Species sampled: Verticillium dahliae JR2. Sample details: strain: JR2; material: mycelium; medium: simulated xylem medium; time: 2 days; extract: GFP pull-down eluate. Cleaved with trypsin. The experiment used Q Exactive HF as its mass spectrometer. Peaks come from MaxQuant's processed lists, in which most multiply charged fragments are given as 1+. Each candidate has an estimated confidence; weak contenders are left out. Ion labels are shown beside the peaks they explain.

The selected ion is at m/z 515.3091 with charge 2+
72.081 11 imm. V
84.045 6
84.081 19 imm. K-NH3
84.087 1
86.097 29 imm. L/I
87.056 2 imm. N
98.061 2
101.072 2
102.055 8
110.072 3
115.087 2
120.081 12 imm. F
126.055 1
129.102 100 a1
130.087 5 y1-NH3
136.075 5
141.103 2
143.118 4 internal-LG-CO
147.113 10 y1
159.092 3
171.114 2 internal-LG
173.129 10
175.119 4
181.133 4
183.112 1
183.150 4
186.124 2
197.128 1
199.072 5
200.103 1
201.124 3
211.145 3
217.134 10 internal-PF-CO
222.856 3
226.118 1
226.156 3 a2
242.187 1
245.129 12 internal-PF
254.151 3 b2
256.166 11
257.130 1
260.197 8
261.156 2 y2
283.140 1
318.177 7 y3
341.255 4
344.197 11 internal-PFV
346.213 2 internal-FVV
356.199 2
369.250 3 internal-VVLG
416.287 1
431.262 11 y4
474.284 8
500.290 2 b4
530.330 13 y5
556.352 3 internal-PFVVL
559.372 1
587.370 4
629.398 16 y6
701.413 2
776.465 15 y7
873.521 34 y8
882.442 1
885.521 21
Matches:
1. (cam)-VPFVVLGNK (prob. 90%)
Modifications: carbamidomethylation on the N-terminus; Precursor mass error: +1.7 ppm; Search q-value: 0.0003; Protein: Small COPII coat GTPase SAR1 (BJF96_g3342, A0A2J8C9B0); Protein positions: 122-130; Observed mass: 1028.604 Da